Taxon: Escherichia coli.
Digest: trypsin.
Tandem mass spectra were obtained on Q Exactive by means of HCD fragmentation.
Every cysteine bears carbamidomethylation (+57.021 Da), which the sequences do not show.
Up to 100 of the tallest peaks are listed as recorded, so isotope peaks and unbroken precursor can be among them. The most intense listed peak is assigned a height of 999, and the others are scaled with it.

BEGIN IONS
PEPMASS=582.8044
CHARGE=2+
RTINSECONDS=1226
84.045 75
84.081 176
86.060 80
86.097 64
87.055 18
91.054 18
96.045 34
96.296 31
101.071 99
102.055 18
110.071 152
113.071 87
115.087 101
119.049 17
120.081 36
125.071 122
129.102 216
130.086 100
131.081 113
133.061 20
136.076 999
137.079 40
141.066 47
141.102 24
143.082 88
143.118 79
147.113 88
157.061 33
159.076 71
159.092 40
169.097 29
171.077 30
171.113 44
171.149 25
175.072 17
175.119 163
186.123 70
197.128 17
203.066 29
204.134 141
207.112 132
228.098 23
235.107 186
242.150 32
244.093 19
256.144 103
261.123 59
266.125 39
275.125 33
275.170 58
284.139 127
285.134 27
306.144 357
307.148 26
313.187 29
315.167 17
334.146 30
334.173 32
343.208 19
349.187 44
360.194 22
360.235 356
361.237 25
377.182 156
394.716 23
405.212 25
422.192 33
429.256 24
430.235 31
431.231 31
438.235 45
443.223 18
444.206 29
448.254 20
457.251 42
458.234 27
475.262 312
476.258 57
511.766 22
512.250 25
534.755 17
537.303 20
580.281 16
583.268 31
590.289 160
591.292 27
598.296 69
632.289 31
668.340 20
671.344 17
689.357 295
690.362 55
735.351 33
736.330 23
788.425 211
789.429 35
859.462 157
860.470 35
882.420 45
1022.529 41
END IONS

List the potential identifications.
  AAYAVVDDGKR (very high, 99%)

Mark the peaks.
136.076 immonium Y
306.144 b3+
360.235 y3+
475.262 y4+
689.357 y6+
788.425 y7+
235.107 internal AY
84.081 immonium K-NH3
175.119 y1+
590.289 y5+
859.462 y8+
377.182 b4+
207.112 internal AY-CO
125.071 b2-H2O+
115.087 a2+
143.082 b2+
143.118 internal AV-CO
186.123 internal GK
690.362 y6+ M+1
349.187 a4+
171.113 internal AV
457.251 y4-H2O+
1022.529 y9+
137.079 immonium Y M+1
860.470 y8+ M+1
789.429 y7+ M+1
430.235 y8++
591.292 y5+ M+1
307.148 b3+ M+1
361.237 y3+ M+1
405.212 internal AYAV
394.716 y7++
511.766 y9++
343.208 y3-NH3+
671.344 y6-H2O+

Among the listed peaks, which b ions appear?
b2, b3 and b4.

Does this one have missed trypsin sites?
1; cleavage was missed after K10.